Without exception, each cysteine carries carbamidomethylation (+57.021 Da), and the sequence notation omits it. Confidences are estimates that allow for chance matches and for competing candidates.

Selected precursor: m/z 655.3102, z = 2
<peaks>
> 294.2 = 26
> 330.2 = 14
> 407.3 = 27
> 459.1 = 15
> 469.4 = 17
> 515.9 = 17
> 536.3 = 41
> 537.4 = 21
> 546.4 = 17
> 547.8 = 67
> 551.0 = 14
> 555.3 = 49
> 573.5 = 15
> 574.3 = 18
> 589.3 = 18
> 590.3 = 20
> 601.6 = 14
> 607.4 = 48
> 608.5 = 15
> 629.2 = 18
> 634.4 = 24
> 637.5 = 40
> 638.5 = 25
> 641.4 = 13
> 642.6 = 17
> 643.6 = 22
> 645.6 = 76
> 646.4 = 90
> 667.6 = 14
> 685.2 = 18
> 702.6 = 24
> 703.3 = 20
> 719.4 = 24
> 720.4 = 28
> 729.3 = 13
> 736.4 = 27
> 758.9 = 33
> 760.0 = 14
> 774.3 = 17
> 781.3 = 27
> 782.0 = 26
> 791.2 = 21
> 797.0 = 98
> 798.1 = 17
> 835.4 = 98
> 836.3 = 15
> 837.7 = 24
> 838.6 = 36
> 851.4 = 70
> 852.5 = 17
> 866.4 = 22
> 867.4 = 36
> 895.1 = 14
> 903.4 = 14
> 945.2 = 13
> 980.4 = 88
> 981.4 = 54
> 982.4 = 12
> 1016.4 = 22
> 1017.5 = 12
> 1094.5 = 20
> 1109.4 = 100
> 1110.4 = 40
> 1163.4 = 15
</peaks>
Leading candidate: SLEEDEAEIFK, probability 99%
Chemical formula: C57H88N12O23
Matched intensity: 46%
Cleavages seen: 9 of 10
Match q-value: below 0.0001
Observed mass: 1308.606 Da
Peaks accounted for: 294.2 y2+; 407.3 y3+; 536.3 y4+; 607.4 y5+; 736.4 y6+; 851.4 y7+; 980.4 y8+; 1109.4 y9+; 555.3 y9++; 330.2 b3+; 459.1 b4+; 574.3 b5+; 703.3 b6+; 774.3 b7+; 903.4 b8+; 1016.4 b9+; 1163.4 b10+; 590.3 y5-NH3+; 719.4 y6-NH3+; 685.2 b6-H2O+; 646.4 parent-H2O++; 608.5 y5+ isotope; 852.5 y7+ isotope; 981.4 y8+ isotope; 1017.5 b9+ isotope; 1110.4 y9+ isotope

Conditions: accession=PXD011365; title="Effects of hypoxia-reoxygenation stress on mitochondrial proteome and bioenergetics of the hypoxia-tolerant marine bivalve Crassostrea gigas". Organism(s): Magallana gigas. The sample was digested using trypsin. The fragment scans are low resolution (about ±0.5 m/z).